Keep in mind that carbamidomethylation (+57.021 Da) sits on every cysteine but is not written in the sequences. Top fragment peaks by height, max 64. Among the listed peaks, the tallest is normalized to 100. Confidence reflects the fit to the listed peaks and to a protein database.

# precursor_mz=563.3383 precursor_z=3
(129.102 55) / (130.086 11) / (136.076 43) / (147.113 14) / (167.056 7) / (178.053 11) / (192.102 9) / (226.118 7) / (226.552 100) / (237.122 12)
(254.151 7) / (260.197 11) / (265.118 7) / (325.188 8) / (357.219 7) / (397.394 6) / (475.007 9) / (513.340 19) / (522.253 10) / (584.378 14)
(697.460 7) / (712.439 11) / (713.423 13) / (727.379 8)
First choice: YTKEIIDKLAPGVLK [99%]
PTMs: none | Formula: C79H134N18O22 | Precursor mass error: +0.6 ppm | Backbone bonds with an ion: 7 of 14
Assignments: y1-H2O (129.10), imm(Y) (136.08), y5 (513.34), y6 (584.38), y1 (147.11), a2 (237.12), y13^2+ (712.44), y1-NH3 (130.09), y2 (260.20), b4 (522.25), internal-APGV (325.19), b2 (265.12), internal-APG (226.12), y7 (697.46), internal-PGV (254.15)

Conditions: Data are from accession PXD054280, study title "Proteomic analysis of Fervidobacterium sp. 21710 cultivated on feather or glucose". Sample conditions: organism: Fervidobacterium sp; strain: DSM 21710; genome: CP126500. Protein cleavage by trypsin. Analysis was carried out on Orbitrap Exploris 480.